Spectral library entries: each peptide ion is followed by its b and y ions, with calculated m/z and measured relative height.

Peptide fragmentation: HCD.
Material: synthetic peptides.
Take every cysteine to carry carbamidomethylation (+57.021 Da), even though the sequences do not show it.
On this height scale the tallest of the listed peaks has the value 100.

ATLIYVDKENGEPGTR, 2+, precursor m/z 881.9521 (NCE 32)
173.092 13 b2
175.119 10 y1
286.176 41 b3
333.188 3 y3
399.260 40 b4
430.241 100 y4
494.246 6 y9++
551.760 9 y10++
559.283 3 y5
562.324 15 b5
601.294 13 y11++
616.305 16 y6
661.392 3 b6
682.826 40 y12++
730.348 34 y7
739.368 24 y13++
776.419 3 b7
795.910 19 y14++
846.434 6 y15++
859.390 41 y8
987.485 54 y9
1033.556 6 b9
1102.512 82 y10
1147.599 3 b10
1201.581 65 y11
1333.663 6 b12
1364.644 96 y12
1477.728 18 y13
1590.812 3 y14

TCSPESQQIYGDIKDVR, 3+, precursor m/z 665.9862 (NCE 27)
175.119 3 y1
262.086 40 b2
274.187 44 y2
315.700 3 y5++
349.118 17 b3
389.214 4 y3
401.725 2 y7++
483.256 5 y8++
517.309 4 y4
539.798 1 y9++
575.213 2 b5
603.828 3 y10++
630.393 6 y5
667.857 2 y11++
711.373 14 y12++
745.420 2 y6
775.894 8 y13++
790.304 1 b7
802.442 12 y7
824.420 89 y14++
861.886 2 b15++
867.936 100 y15++
918.362 3 b8
947.952 3 y16++
965.505 17 y8
1031.446 1 b9
1078.589 6 y9
1206.648 3 y10
1421.738 1 y12

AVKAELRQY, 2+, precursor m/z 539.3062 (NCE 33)
171.113 9 b2
182.081 3 y1
299.208 2 b3
310.140 2 y2
370.245 9 b4
384.740 1 b7++
448.769 1 b8++
454.253 87 y7++
466.241 6 y3
499.287 3 b5
503.788 9 y8++
579.325 25 y4
708.367 36 y5
768.473 2 b7
779.405 100 y6
907.500 44 y7

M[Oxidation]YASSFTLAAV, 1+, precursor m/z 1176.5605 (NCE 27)
311.106 76 b2
382.143 100 b3
469.175 32 b4
703.276 24 b6
804.323 44 b7
917.407 42 b8
988.444 58 b9
1059.482 38 b10

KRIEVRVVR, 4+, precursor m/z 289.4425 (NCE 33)
175.119 100 y1
253.161 4 y6+++
265.182 10 y4++
274.187 40 y2
314.716 96 y5++
342.889 42 y8+++
373.256 51 y3
379.238 36 y6++
435.780 36 y7++
626.398 3 b5

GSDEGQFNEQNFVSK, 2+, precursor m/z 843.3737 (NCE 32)
145.061 6 b2
147.113 21 y1
234.145 100 y2
260.088 27 b3
333.213 43 y3
389.130 20 b4
446.152 8 b5
480.282 32 y4
556.772 1 y9++
574.210 9 b6
594.325 37 y5
721.279 6 b7
722.383 28 y6
835.322 2 b8
851.426 31 y7
964.364 3 b9
965.469 59 y8
1092.423 1 b10
1112.537 69 y9
1240.596 9 y10
1297.617 29 y11
1426.660 3 y12

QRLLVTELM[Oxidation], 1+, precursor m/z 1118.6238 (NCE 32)
166.053 7 y1
279.137 9 y2
285.167 24 b2
398.251 10 b3
509.228 6 y4
511.335 13 b4
610.404 15 b5
711.451 8 b6
840.494 100 b7
953.578 71 b8